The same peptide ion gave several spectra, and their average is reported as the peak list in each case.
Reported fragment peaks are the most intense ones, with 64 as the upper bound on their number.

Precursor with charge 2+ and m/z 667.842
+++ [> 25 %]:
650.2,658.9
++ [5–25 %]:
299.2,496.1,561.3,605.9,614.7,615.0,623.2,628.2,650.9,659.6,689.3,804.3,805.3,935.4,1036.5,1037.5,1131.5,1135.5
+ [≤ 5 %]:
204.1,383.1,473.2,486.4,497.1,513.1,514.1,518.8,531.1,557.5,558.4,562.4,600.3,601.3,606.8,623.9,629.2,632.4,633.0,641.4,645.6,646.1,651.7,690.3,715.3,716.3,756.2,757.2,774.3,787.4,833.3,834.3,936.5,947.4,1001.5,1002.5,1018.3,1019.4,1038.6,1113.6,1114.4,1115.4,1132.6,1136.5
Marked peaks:
204.1: y(2) +NA
561.3: y(5) +PFL
689.3: y(6) +K
804.3: y(7) +D
935.4: y(8) +M
1036.5: y(9) +T
518.8: y(9)²⁺
1135.5: y(10) +V
531.1: b(5)
646.1: b(6) +D
774.3: b(7) +K
1131.5: b(10) +PFL
787.4: y(7)-NH3
1019.4: y(9)-NH3
383.1: b(4)-NH3
513.1: b(5)-H2O
514.1: b(5)-NH3
628.2: b(6)-H2O
756.2: b(7)-H2O
757.2: b(7)-NH3
1001.5: b(9)-NH3
1114.4: b(10)-NH3
614.7: b(11)-NH3²⁺ or b(11)-H2O²⁺
658.9: precursor-H2O²⁺
659.6: precursor-NH3²⁺
562.4: y(5)+i
690.3: y(6)+i
805.3: y(7)+i
936.5: y(8)+i
1002.5: b(9)-NH3+i
1037.5: y(9)+i
1115.4: b(10)-NH3+i
1132.6: b(10)+i
1136.5: y(10)+i
Interpretation: QAVTMDKPFLNA
Confidence: 99%
Competing matches: none
Molecular formula: C59H95N15O18S
Calculated mass: 1333.6700 Da
Share of listed intensity explained: 68%
Backbone bonds with an ion: 7 of 11
Protein: Malate synthase A (aceB, P08997)
Residues: 299-310

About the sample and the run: Sample: Escherichia coli. The fragments were produced by CID. Fragments were measured at unit resolution, so match them within 0.5 m/z.